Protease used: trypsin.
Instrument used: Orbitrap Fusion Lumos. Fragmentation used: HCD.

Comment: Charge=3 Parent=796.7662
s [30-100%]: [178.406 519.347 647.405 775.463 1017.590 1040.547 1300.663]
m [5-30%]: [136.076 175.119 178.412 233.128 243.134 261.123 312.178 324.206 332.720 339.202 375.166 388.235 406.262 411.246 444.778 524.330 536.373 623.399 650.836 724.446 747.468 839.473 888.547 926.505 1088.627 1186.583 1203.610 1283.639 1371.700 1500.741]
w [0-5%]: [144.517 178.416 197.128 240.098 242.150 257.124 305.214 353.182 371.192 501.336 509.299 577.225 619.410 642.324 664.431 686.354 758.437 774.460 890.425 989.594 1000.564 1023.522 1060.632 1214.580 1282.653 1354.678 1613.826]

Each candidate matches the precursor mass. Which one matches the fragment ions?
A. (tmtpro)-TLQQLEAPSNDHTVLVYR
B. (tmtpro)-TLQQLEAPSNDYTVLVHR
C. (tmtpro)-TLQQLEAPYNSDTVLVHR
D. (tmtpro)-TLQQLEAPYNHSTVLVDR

(tmtpro)-TLQQLEAPYNSDTVLVHR, labeled C. Count the b and y ions that match: 15 for A, 20 for B, 23 for C and 17 for D.

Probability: 99%
Marked peaks: {"immonium Y": 136.08, "y(1)+": 175.12, "internal-PY-CO": 233.13, "internal-LQ": 242.15, "internal-LE": 243.13, "internal-QQ": 257.12, "internal-PY": 261.12, "intact tag": 305.21, "y(2)+": 312.18, "internal-QLE-H2O": 353.18, "internal-QLE": 371.19, "internal-PYN": 375.17, "b(1)+": 406.26, "y(3)+": 411.25, "b(2)-H2O+": 501.34, "b(2)+": 519.35, "y(4)+": 524.33, "internal-PYNSD": 577.23, "a(3)+": 619.41, "y(5)+": 623.40, "y(11)-NH3++": 642.32, "b(3)+": 647.41, "y(11)++": 650.84, "y(12)++": 686.35, "y(6)+": 724.45, "a(4)+": 747.47, "b(4)-NH3+": 758.44, "b(4)+": 775.46, "y(7)+": 839.47, "b(5)+": 888.55, "y(8)+": 926.51, "a(6)+": 989.59, "b(6)-NH3+": 1000.56, "b(6)+": 1017.59, "y(9)-NH3+": 1023.52, "y(9)+": 1040.55, "a(7)+": 1060.63, "b(7)+": 1088.63, "y(10)-NH3+": 1186.58, "y(10)+": 1203.61, "y(11)-H2O+": 1282.65, "y(11)-NH3+": 1283.64, "y(11)+": 1300.66, "y(12)-NH3+": 1354.68, "y(12)+": 1371.70, "y(13)+": 1500.74, "y(14)+": 1613.83}